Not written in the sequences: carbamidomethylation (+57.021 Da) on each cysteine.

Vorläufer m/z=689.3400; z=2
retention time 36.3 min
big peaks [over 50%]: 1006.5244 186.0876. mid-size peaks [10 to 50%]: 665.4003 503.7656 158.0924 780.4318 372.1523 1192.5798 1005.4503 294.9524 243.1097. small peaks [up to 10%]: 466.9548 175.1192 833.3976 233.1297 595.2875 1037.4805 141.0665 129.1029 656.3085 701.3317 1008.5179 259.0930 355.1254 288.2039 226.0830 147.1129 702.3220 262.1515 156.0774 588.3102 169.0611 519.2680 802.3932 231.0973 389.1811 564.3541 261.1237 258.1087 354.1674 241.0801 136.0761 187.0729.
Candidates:
1. NAGEPEN(+0.98)TYILR	99%
Mods: deamidation on N7
Precursor error: +6.0 ppm
Backbone bonds with an ion: 8 of 11
From protein: Dynein light chain Tctex-type protein 2B (DYNLT2B, Q8WW35)
Position in protein: 21-32
Taxon: Homo sapiens
Neutral mass: 1376.665 Da
Order not shown by the fragments: N1-A2, P5-E6, Y9-I10
Fragment matches:
imm Y	136.0761
a2	158.0924
b2-NH3	169.0611
y1	175.1192
b2	186.0876
GE internal	187.0729
b3-NH3	226.0830
b3	243.1097
AGE internal	258.1087
y2	288.2039
b4-NH3	355.1254
b4	372.1523
y8²⁺	503.7656
y4	564.3541
y5	665.4003
y6	780.4318
y8	1006.5244
y10	1192.5798

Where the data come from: The sample is from Homo sapiens. Proteins were subjected to digestion with trypsin. Fragmentation technique: HCD.